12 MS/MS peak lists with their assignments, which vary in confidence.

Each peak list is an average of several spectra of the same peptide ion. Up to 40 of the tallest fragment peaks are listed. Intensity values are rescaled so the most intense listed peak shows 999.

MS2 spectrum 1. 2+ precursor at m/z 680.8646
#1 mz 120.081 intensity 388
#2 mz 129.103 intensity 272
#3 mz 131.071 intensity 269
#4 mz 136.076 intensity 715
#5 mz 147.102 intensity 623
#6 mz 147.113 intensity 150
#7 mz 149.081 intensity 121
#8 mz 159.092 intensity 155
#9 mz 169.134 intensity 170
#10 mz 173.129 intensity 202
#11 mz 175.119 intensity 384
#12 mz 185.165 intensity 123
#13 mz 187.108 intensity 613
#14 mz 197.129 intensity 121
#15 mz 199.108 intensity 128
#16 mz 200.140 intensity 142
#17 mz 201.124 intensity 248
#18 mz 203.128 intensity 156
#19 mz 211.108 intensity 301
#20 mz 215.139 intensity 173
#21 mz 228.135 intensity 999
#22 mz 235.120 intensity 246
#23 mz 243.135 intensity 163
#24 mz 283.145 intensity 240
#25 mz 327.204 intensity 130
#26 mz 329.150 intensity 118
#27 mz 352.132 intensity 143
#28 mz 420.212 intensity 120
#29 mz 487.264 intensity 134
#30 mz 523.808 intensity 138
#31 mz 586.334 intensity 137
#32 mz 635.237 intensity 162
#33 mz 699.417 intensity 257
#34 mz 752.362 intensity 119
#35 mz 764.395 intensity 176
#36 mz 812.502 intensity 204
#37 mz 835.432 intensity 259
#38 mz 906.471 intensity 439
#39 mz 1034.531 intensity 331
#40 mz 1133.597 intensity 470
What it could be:
#1 VQVQAAFEEIAR (confidence 99%)
Modified residues: none
Fragment ions:
- 175.119: y1
- 764.395: y6
- 835.432: y7
- 906.471: y8
- 1034.531: y9
- 1133.597: y10
- 228.135: b2
- 327.204: b3
- 211.108: b2-NH3
- 200.140: a2
- 120.081: Imm-F

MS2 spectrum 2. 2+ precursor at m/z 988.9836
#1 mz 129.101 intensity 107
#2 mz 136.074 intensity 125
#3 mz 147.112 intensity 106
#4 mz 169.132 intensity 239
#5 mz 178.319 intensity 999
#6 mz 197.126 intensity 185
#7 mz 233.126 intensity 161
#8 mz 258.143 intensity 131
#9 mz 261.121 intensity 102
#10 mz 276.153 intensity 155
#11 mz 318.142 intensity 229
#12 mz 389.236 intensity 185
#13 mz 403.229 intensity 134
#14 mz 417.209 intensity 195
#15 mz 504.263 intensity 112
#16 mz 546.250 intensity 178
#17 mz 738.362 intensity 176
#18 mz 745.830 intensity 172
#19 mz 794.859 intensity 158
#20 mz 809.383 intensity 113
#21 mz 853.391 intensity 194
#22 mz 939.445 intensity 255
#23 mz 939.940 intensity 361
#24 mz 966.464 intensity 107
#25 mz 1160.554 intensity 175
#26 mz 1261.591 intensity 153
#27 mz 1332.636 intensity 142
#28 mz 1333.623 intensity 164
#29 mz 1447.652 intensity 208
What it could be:
#1 VPYGIDATGHIDYADLEK (confidence 99%)
Modified residues: none
Source protein: Serine hydroxymethyltransferase (glyA, P0A825)
Fragment ions:
- 147.112: y1
- 276.153: y2
- 389.236: y3
- 504.263: y4
- 738.362: y6
- 853.391: y7
- 966.464: y8
- 1160.554: y10
- 1261.591: y11
- 1332.636: y12
- 1447.652: y13
- 809.383: y15(2+)
- 939.445: y17(2+)
- 197.126: b2
- 417.209: b4
- 794.859: b15(2+)
- 129.101: y1-H2O
- 258.143: y2-H2O
- 169.132: a2
- 233.126: internal-PY-CO
- 261.121: internal-PY
- 318.142: internal-PYG
- 546.250: internal-PYGID
- 136.074: Imm-Y
- 939.940: y17(2+) 13C
- 1333.623: y12 13C

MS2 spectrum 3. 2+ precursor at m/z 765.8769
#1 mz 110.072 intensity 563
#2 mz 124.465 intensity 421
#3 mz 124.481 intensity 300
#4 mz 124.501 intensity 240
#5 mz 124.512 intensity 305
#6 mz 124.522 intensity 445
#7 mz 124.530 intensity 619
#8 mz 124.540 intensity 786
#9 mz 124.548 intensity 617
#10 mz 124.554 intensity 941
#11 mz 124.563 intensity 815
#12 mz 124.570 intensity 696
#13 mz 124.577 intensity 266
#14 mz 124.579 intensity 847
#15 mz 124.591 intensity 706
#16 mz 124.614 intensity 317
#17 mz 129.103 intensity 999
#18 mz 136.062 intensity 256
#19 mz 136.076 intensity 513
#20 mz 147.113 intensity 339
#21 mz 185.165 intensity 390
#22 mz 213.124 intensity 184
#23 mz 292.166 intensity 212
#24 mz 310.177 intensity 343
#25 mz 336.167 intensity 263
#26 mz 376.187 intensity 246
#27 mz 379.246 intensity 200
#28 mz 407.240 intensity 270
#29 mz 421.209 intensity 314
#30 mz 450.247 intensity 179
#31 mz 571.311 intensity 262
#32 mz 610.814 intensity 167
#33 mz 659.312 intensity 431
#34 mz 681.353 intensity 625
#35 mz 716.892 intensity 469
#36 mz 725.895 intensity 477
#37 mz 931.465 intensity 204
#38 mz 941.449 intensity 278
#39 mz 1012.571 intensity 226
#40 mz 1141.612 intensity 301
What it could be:
#1 VIGHLAHGNLEY[+79.9663]K (confidence 90%)
Modified residues: phosphorylation on Y12
Source protein: ATP synthase gamma chain (atpG, P0ABA6)
Fragment ions:
- 147.113: y1
- 407.240: b4
- 450.247: b9(2+)
- 1012.571: b10
- 1141.612: b11
- 571.311: b11(2+)
- 129.103: y1-H2O
- 185.165: a2
- 379.246: a4
- 716.892: parent-H3PO4(2+)
- 110.072: Imm-H
- 136.076: Imm-Y

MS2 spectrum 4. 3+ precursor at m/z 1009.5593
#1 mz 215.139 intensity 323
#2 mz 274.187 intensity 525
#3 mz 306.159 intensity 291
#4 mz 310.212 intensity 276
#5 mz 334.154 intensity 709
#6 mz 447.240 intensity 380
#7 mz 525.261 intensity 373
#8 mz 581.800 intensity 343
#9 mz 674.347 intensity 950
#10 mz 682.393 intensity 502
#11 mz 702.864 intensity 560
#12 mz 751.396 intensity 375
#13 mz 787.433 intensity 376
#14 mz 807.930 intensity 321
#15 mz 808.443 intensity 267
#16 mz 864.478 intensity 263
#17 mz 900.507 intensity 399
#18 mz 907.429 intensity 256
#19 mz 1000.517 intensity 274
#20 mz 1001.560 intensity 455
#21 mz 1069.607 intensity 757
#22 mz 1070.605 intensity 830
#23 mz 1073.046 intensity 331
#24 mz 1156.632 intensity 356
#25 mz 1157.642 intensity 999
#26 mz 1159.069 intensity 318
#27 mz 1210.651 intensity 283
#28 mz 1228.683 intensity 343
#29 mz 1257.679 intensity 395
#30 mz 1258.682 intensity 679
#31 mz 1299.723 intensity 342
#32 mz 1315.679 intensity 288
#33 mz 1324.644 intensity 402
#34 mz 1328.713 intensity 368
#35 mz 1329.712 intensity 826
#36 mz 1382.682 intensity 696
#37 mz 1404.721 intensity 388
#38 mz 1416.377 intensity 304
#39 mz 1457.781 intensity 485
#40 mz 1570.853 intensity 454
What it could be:
#1 VDLRQHNDAILEPLIAAGVTLLPNTSGAK (confidence 45%)
#2 VNLRQHN[+0.9840]DAILEPLIAAGVTLLPNTSGAK (confidence 25%)
#3 VN[+0.9840]LRQHNDAILEPLIAAGVTLLPNTSGAK (confidence 20%)
Fragment ions for the leading candidate:
- 674.347: y7
- 787.433: y8
- 900.507: y9
- 1001.560: y10
- 1157.642: y12
- 1228.683: y13
- 1299.723: y14
- 525.261: b9(2+)
- 581.800: b10(2+)
- 1404.721: b12
- 702.864: b12(2+)
- 751.396: b13(2+)
- 807.930: b14(2+)
- 864.478: b15(2+)
- 1257.679: b11-H2O
- 215.139: internal-TL
- 808.443: b14(2+) 13C

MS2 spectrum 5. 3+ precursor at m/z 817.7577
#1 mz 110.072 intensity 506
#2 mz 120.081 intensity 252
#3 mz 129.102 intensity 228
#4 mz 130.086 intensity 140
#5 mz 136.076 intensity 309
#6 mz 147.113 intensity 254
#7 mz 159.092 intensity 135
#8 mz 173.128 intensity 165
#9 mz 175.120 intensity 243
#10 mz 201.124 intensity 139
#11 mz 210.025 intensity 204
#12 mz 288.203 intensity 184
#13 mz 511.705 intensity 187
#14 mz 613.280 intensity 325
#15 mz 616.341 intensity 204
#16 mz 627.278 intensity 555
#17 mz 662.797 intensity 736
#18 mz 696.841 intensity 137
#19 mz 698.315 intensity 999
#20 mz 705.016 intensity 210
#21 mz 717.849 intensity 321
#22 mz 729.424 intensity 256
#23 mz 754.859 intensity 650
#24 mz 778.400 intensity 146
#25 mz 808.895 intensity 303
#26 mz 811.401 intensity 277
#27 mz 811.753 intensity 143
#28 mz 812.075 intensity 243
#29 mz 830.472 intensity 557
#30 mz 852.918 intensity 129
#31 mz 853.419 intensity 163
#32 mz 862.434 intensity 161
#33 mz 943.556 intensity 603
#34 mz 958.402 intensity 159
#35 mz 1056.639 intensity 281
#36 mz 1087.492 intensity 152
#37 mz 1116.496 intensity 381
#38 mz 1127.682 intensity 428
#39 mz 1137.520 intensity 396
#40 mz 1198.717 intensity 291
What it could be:
#1 VSAGDRQEDSAHAALLTLQAELR (confidence 99%)
Modified residues: none
Fragment ions:
- 175.120: y1
- 288.203: y2
- 616.341: y5
- 729.424: y6
- 830.472: y7
- 943.556: y8
- 1056.639: y9
- 1127.682: y10
- 1198.717: y11
- 1116.496: b11
- 627.278: b12(2+)
- 662.797: b13(2+)
- 698.315: b14(2+)
- 754.859: b15(2+)
- 811.401: b16(2+)
- 852.918: b17-H2O(2+)
- 853.419: b17-NH3(2+)
- 811.753: parent-H2O(3+)
- 812.075: parent-NH3(3+)
- 110.072: Imm-H

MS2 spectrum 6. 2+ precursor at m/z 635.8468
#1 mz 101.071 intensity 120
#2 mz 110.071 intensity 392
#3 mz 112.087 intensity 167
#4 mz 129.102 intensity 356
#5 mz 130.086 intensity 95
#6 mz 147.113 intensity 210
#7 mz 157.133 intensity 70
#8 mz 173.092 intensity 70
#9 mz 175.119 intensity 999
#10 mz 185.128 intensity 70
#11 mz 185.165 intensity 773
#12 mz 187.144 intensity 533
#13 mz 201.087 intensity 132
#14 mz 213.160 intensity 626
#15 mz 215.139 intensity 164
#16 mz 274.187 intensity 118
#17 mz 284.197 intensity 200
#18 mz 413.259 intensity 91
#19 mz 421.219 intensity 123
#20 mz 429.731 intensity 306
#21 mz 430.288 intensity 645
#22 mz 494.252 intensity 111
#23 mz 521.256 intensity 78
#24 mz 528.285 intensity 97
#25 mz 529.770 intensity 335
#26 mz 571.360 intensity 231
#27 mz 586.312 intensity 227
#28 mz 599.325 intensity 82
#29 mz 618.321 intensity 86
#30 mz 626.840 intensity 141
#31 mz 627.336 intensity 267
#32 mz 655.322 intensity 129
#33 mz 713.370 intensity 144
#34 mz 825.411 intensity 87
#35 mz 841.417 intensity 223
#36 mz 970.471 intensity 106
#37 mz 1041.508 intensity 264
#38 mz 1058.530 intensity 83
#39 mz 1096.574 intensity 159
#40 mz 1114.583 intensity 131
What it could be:
#1 VLAEQNADVRR (confidence 99%)
Modified residues: none
Source protein: D-alanyl-D-alanine carboxypeptidase DacA (dacA, P0AEB2)
Fragment ions:
- 175.119: y1
- 430.288: y3
- 429.731: y7(2+)
- 494.252: y8(2+)
- 1058.530: y9
- 529.770: y9(2+)
- 586.312: y10(2+)
- 213.160: b2
- 284.197: b3
- 1096.574: b10
- 413.259: y3-NH3
- 528.285: y4-NH3
- 599.325: y5-NH3
- 713.370: y6-NH3
- 421.219: y7-NH3(2+)
- 970.471: y8-NH3
- 1041.508: y9-NH3
- 521.256: y9-NH3(2+)
- 185.165: a2
- 626.840: parent-H2O(2+)
- 627.336: parent-NH3(2+)
- 157.133: internal-LA-CO
- 173.092: internal-AE-CO
- 185.128: internal-LA
- 201.087: internal-AE
- 101.071: Imm-Q
- 112.087: Imm-R-NH3

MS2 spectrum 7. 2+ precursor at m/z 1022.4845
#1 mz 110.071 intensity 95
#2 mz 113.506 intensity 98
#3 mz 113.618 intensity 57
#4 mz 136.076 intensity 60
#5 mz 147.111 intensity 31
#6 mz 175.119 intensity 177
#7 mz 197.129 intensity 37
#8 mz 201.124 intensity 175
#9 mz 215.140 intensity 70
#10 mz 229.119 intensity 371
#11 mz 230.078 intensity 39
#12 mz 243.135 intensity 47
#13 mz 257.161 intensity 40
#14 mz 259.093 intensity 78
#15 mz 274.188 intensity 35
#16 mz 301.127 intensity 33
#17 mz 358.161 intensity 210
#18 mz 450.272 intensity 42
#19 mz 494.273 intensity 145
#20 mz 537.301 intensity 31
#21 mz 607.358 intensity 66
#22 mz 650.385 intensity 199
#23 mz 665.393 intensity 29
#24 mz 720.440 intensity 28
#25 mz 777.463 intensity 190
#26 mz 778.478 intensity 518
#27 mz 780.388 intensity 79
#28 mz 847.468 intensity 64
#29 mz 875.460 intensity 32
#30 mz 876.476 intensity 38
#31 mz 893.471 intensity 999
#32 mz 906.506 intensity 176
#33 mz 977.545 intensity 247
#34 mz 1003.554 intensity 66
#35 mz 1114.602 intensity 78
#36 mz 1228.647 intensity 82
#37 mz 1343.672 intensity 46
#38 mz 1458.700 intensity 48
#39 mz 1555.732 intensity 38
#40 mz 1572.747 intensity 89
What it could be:
#1 VEEIN[+0.9840]DDNHAEGLIGYVR (confidence 99%)
Modified residues: deamidation on N5
Source protein: Spermidine/putrescine import ATP-binding protein PotA (potA, P69874)
Fragment ions:
- 175.119: y1
- 274.188: y2
- 494.273: y4
- 607.358: y5
- 720.440: y6
- 777.463: y7
- 906.506: y8
- 977.545: y9
- 1114.602: y10
- 1228.647: y11
- 1343.672: y12
- 1458.700: y13
- 229.119: b2
- 358.161: b3
- 257.161: y2-NH3
- 201.124: a2
- 215.140: internal-EI-CO
- 230.078: internal-DN
- 243.135: internal-EI
- 259.093: internal-EE
- 110.071: Imm-H
- 136.076: Imm-Y

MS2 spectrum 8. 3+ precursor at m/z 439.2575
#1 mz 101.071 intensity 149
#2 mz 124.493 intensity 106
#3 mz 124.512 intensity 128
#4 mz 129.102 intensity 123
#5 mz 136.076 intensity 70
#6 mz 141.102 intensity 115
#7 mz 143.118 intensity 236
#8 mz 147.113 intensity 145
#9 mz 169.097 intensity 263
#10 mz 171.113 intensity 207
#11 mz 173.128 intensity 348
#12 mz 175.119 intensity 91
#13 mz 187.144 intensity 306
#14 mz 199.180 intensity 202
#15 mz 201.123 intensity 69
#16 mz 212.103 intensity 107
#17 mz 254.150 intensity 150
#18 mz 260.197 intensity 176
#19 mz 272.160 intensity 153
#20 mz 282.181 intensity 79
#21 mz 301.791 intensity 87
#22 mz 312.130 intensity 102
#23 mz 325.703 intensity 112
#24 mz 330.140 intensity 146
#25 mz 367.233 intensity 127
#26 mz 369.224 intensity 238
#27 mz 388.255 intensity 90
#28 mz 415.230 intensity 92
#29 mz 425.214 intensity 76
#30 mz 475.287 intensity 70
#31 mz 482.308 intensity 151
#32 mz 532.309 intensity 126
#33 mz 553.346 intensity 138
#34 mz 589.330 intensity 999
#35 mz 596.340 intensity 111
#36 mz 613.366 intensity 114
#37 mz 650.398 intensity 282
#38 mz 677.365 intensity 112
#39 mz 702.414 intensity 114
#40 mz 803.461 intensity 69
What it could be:
#1 VATIQTLGGSGALK (confidence 99%)
Modified residues: none
Source protein: Aromatic-amino-acid aminotransferase (tyrB, P04693)
Fragment ions:
- 147.113: y1
- 260.197: y2
- 388.255: y4
- 475.287: y5
- 532.309: y6
- 589.330: y7
- 702.414: y8
- 803.461: y9
- 171.113: b2
- 272.160: b3
- 129.102: y1-H2O
- 254.150: b3-H2O
- 367.233: b4-H2O
- 596.340: b6-H2O
- 143.118: a2
- 101.071: Imm-Q

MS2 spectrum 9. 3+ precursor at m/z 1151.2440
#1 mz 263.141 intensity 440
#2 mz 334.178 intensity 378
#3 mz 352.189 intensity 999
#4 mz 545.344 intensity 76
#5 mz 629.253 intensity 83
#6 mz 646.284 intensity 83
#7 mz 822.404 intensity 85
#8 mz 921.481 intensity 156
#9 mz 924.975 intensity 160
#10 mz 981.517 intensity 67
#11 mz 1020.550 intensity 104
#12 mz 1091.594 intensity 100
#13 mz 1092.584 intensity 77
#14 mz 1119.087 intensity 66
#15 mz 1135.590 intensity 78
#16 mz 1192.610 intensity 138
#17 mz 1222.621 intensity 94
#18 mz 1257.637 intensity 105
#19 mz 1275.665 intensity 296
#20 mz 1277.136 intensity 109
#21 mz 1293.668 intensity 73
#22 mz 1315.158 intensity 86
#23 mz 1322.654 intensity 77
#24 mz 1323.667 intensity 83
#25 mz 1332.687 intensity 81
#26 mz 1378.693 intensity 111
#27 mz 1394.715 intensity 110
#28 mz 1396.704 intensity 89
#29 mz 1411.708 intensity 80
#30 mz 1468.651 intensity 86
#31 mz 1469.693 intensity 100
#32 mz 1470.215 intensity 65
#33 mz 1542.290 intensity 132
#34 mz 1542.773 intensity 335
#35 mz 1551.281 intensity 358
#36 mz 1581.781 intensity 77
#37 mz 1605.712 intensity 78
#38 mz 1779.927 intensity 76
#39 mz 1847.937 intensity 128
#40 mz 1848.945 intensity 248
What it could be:
#1 VRTAGSSGAN[+0.9840]PFAC[+57.0215]IAAGIASLWGPAHGGANEAALK (confidence 60%)
#2 something unlisted (confidence 40%)
Fragment ions:
- 1135.590: y12
- 1192.610: y13
- 1378.693: y14
- 981.517: y21(2+)
- 1275.665: y26(2+)

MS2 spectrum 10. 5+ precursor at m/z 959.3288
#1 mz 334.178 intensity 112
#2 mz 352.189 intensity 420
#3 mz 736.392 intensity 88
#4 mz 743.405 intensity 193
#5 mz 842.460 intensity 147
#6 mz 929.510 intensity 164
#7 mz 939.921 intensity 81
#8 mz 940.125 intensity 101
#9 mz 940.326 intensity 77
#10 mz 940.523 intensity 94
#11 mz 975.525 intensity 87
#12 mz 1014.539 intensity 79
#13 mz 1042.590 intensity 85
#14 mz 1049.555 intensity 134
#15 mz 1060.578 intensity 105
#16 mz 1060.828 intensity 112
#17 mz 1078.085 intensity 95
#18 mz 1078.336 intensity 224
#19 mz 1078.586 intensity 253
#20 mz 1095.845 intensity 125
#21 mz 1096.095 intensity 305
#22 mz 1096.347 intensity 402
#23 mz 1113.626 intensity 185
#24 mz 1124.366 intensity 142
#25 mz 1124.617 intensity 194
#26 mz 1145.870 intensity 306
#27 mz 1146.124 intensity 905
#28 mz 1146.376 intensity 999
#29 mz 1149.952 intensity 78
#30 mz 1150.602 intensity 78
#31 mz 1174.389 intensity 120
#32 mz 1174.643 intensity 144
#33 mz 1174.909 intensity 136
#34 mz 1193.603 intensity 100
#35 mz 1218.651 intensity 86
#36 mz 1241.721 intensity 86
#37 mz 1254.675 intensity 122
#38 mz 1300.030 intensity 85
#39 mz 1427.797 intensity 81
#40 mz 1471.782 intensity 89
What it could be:
#1 VLSLAAVQLHGNEEQLYIDTLREALPAHVAIWKALSVGETLPAR (confidence 60%)
#2 something unlisted (confidence 40%)
Fragment ions:
- 743.405: y7
- 929.510: y9
- 1042.590: y10
- 1113.626: y11
- 1241.721: y12
- 1427.797: y13
- 1300.030: y35(3+)

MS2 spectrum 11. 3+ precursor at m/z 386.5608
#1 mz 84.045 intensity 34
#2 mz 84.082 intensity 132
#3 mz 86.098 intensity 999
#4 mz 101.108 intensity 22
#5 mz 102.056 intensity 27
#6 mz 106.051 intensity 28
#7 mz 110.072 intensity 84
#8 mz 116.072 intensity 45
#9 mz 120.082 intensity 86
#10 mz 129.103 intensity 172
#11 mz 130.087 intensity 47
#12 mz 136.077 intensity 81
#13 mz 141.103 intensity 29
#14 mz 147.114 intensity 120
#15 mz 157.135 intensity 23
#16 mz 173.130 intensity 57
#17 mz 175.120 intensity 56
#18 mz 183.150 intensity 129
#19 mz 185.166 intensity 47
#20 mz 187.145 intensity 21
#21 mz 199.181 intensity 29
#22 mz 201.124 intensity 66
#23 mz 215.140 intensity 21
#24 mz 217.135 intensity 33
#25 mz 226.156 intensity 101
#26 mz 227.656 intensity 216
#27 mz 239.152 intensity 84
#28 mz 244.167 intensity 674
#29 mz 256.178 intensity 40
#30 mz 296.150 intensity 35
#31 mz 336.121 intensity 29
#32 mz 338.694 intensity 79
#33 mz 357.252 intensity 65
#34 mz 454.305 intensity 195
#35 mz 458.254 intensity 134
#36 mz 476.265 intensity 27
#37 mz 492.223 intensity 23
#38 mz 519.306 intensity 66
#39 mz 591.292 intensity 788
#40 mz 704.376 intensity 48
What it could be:
#1 VRYGDIPLPK (confidence 99%)
Modified residues: none
Source protein: Ribosomal large subunit pseudouridine synthase B (rluB, P37765)
Fragment ions:
- 147.114: y1
- 244.167: y2
- 357.252: y3
- 454.305: y4
- 227.656: y4(2+)
- 256.178: b2
- 476.265: b4
- 591.292: b5
- 296.150: b5(2+)
- 704.376: b6
- 129.103: y1-H2O
- 130.087: y1-NH3
- 226.156: y2-H2O
- 239.152: b2-NH3
- 120.082: b2-NH3(2+)
- 458.254: b4-H2O
- 336.121: internal-YGD
- 492.223: internal-RYGD
- 84.082: Imm-K-NH3
- 86.098: Imm-L/I
- 101.108: Imm-K
- 136.077: Imm-Y

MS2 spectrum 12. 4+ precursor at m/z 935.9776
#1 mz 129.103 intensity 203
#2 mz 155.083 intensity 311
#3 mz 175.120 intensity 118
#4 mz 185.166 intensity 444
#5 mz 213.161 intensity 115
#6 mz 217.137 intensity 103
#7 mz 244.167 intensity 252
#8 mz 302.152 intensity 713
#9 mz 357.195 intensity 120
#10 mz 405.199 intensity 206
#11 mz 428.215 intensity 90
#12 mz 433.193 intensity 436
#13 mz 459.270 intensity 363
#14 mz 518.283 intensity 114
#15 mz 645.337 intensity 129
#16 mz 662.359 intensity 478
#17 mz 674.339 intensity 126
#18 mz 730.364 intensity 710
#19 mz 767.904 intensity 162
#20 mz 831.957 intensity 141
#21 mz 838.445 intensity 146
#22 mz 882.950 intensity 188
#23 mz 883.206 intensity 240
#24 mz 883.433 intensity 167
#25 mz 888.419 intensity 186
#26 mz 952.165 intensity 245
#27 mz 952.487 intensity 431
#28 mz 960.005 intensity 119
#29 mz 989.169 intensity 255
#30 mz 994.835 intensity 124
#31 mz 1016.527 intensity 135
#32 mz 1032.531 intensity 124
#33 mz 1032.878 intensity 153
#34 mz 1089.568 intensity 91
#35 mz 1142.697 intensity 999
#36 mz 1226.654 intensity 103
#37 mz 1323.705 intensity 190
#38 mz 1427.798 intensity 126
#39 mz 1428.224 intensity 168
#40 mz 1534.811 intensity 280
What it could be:
#1 VIPGFMIQGGGFTEQ[+0.9840]MQQKKPNPPIKNEADNGLR (confidence 50%)
#2 VIPGFMIQ[+0.9840]GGGFTEQMQQKKPNPPIKNEADNGLR (confidence 15%)
#3 VIPGFMIQGGGFTEQMQ[+0.9840]QKKPNPPIKNEADNGLR (confidence 15%)
#4 VIPGFMIQGGGFTEQMQQ[+0.9840]KKPNPPIKNEADNGLR (confidence 5%)
The site of the modification is ambiguous.
Source protein: Peptidyl-prolyl cis-trans isomerase A (ppiA, P0AFL3)
Fragment ions for the leading candidate:
- 175.120: y1
- 459.270: y4
- 888.419: y8
- 1016.527: y9
- 1226.654: y11
- 1323.705: y12
- 662.359: y12(2+)
- 1534.811: y14
- 767.904: y14(2+)
- 831.957: y15(2+)
- 1089.568: y19(2+)
- 1428.224: y26(2+)
- 952.487: y26(3+)
- 882.950: y32(4+)
- 213.161: b2
- 645.337: b6
- 1032.878: b28(3+)
- 185.166: a2
- 302.152: internal-PGF
- 433.193: internal-PGFM
- 674.339: internal-PGFMIQ
- 883.206: y32(4+) 13C

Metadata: Sample source (organism): Escherichia coli. Fragmentation: HCD.